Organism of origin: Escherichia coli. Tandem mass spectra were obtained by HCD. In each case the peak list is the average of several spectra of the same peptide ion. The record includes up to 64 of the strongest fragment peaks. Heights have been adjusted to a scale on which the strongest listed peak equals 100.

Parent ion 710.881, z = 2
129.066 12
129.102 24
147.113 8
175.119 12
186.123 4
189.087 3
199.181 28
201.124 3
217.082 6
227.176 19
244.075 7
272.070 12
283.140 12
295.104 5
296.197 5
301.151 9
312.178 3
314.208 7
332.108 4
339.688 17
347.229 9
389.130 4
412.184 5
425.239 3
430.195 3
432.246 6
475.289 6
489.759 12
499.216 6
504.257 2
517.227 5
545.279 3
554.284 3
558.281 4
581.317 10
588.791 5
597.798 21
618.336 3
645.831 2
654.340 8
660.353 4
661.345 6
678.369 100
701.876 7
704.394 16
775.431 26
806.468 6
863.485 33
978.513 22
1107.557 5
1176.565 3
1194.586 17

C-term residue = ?
R = arginine.

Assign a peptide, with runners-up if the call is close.
ILSEN(deam)GKPPATHR [almost certain, 99%]

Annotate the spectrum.
m/z 175.119: y1 +R
m/z 312.178: y2 +H
m/z 581.317: y5 +PAT
m/z 678.369: y6 +P
m/z 339.688: y6(2+)
m/z 806.468: y7 +K
m/z 863.485: y8 +G
m/z 432.246: y8(2+)
m/z 978.513: y9 +N(deam)
m/z 489.759: y9(2+)
m/z 1107.557: y10 +E
m/z 554.284: y10(2+)
m/z 1194.586: y11 +S
m/z 597.798: y11(2+)
m/z 654.340: y12(2+) +L
m/z 227.176: b2 +IL
m/z 314.208: b3 +S
m/z 558.281: b5 +EN(deam)
m/z 660.353: y6-H2O
m/z 661.345: y6-NH3
m/z 545.279: y10-H2O(2+)
m/z 588.791: y11-H2O(2+)
m/z 645.831: y12-NH3(2+)
m/z 296.197: b3-H2O
m/z 425.239: b4-H2O
m/z 199.181: a2
m/z 701.876: parent-H2O(2+)
m/z 186.123: internal GK
m/z 189.087: internal SE-CO
m/z 201.124: internal LS
m/z 217.082: internal SE
m/z 301.151: internal N(deam)GK
m/z 332.108: internal SEN(deam)
m/z 389.130: internal SEN(deam)G
m/z 430.195: internal EN(deam)GK
m/z 504.257: internal PPATH